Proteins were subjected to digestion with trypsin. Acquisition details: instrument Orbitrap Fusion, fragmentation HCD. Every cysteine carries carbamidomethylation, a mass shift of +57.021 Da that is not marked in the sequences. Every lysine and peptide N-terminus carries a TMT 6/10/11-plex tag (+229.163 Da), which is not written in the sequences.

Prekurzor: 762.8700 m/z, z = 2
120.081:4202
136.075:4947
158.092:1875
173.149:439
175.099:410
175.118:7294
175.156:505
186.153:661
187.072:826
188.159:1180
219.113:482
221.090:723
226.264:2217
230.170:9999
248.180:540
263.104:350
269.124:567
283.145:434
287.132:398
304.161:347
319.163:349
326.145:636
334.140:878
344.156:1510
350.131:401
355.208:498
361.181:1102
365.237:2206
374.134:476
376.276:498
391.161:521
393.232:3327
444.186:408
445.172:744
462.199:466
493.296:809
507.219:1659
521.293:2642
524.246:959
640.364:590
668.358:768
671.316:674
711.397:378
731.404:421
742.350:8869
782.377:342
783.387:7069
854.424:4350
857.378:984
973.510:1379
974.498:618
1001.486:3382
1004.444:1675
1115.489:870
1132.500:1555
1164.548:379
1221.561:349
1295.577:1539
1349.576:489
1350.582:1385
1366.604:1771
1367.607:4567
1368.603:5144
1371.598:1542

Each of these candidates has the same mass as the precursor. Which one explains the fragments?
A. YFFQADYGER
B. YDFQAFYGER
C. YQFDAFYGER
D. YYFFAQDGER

It is C, YQFDAFYGER. A count of matched b and y ions gives 9 for A, 13 for B, 17 for C and 7 for D.

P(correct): 0.99
Peaks accounted for: immonium F (120.08), immonium Y (136.08), y1-17 (158.09), y1 (175.12), internal DA (187.07), internal AF (219.11), internal YG (221.09), tag ion (230.17), internal FD (263.10), y2-17 (287.13), y2 (304.16), internal FDA (334.14), y3-17 (344.16), internal YGE (350.13), y3 (361.18), a1 (365.24), internal QFD (391.16), b1 (393.23), internal QFDA (462.20), a2 (493.30), y4-17 (507.22), b2 (521.29), y4 (524.25), a3 (640.36), b3 (668.36), y5 (671.32), y6 (742.35), b4 (783.39), b5 (854.42), y7 (857.38), b6 (1001.49), y8 (1004.44), y9-17 (1115.49), y9 (1132.50), b7 (1164.55), b8 (1221.56)